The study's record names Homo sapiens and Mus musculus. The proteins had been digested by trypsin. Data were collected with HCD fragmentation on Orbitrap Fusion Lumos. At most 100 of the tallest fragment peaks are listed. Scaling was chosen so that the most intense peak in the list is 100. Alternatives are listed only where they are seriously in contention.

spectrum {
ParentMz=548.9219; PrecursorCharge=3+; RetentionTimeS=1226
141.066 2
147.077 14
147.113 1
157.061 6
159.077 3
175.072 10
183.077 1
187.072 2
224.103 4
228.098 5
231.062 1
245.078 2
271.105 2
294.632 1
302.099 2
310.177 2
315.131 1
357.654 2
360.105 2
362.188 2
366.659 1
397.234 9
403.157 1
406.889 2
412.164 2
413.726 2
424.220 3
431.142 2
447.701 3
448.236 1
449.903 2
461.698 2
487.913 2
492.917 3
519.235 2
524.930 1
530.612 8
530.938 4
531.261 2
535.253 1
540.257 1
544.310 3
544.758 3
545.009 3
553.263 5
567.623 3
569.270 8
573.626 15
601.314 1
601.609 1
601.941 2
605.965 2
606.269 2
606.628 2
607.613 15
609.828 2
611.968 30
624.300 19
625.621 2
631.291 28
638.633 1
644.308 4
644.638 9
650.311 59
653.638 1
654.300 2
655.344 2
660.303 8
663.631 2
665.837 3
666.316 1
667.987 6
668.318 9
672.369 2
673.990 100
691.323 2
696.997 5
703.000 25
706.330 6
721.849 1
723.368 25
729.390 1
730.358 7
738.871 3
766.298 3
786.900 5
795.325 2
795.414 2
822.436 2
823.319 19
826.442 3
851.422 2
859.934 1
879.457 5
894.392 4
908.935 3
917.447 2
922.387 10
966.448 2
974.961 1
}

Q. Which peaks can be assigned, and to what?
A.
- 147.113: y1 +K
- 310.177: y2 +Y
- 424.220: y3 +N
- 553.263: y4 +E
- 624.300: y5 +A
- 723.368: y6 +V
- 362.188: y6(2+)
- 822.436: y7 +V
- 879.457: y8 +G
- 519.235: b4
- 606.269: b5 +S
- 766.298: b6 +C(+57.02)
- 823.319: b7 +G
- 412.164: b7(2+)
- 922.387: b8 +V
- 461.698: b8(2+)
- 147.077: y2-17(2+)
- 535.253: y4-18
- 294.632: b5-18(2+)
- 403.157: b7-18(2+)
- 795.325: a7
- 894.392: a8
- 315.131: internal AEN

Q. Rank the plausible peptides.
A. TRC(+57.02)TSC(+57.02)GVVAENYK
Confidence: near certain, 99%